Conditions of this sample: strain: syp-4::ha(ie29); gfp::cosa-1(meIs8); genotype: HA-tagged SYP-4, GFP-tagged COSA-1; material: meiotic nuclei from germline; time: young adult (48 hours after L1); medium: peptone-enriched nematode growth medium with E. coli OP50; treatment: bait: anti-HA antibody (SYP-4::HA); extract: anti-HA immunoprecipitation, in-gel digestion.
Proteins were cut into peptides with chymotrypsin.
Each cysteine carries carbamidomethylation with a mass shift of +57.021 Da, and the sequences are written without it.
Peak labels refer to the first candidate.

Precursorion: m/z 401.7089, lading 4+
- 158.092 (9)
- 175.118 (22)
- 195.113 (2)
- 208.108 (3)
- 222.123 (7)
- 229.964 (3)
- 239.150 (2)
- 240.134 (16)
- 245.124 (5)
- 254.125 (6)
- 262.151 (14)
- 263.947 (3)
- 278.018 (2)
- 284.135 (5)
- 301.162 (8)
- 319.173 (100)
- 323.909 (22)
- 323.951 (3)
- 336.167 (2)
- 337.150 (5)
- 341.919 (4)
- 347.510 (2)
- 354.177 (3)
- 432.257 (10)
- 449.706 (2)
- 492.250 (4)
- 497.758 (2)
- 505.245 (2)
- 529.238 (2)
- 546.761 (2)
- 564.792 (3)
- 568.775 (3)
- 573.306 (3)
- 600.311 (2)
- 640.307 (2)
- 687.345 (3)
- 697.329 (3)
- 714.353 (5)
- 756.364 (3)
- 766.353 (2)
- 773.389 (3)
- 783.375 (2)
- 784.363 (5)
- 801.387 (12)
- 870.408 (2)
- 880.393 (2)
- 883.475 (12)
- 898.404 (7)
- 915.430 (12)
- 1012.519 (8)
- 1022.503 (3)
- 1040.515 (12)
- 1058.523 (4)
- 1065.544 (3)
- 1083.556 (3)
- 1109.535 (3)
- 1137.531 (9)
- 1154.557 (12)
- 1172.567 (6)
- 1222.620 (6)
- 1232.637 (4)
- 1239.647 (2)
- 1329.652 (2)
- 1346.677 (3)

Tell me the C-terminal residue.
Arginine, i.e. R.

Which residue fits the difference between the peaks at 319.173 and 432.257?
gap=113.084; residue=leucine or isoleucine (L/I); residue mass=113.084

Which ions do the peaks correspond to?
175.118: y1 | 262.151: y2 | 319.173: y3 | 432.257: y4 | 573.306: y10 2+ | 1232.637: y11 | 1346.677: y12 | 1058.523: b9 | 1172.567: b10 | 158.092: y1-NH3 | 245.124: y2-NH3 | 301.162: y3-H2O | 564.792: y10-NH3 2+ | 1329.652: y12-NH3 | 240.134: b2-H2O | 354.177: b3-H2O | 1040.515: b9-H2O | 1154.557: b10-H2O | 529.238: int. REEN

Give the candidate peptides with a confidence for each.
EKNSGKREENIGSR, confident